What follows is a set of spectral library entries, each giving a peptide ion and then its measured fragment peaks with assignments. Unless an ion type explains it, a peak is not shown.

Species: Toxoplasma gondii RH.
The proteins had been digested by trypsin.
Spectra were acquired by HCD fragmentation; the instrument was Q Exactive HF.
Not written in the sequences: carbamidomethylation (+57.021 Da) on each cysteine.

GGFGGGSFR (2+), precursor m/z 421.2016
- Mz 87.056 Int 26 [a2]
- Mz 115.050 Int 32 [b2]
- Mz 120.081 Int 999 [Imm-F]
- Mz 158.093 Int 30 [y1-NH3]
- Mz 175.119 Int 79 [y1]
- Mz 177.102 Int 83 [GF-CO internal]
- Mz 205.098 Int 52 [GF internal]
- Mz 262.118 Int 21 [b3]
- Mz 305.161 Int 20 [y2-NH3]
- Mz 383.685 Int 19 [y8-H2O^2]
- Mz 466.239 Int 43 [y4]
- Mz 523.263 Int 137 [y5]
- Mz 580.284 Int 417 [y6]
- Mz 727.351 Int 18 [y7]
Conf.: almost certain

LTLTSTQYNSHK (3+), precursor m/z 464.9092
- Mz 101.072 Int 126 [Imm-Q]
- Mz 110.072 Int 291 [Imm-H]
- Mz 129.103 Int 405 [y1-H2O]
- Mz 130.087 Int 110 [y1-NH3]
- Mz 136.076 Int 300 [Imm-Y]
- Mz 147.113 Int 192 [y1]
- Mz 187.145 Int 999 [a2]
- Mz 197.130 Int 174 [b2-H2O]
- Mz 215.140 Int 394 [b2]
- Mz 266.163 Int 85 [y2-H2O]
- Mz 284.171 Int 131 [y2]
- Mz 371.207 Int 115 [y3]
- Mz 485.249 Int 132 [y4]
- Mz 533.256 Int 90 [y9^2]
- Mz 648.315 Int 206 [y5]
- Mz 759.341 Int 75 [y6-NH3]
- Mz 776.370 Int 90 [y6]
- Mz 877.425 Int 84 [y7]
- Mz 964.448 Int 153 [y8]
- Mz 1065.511 Int 79 [y9]
Conf.: almost certain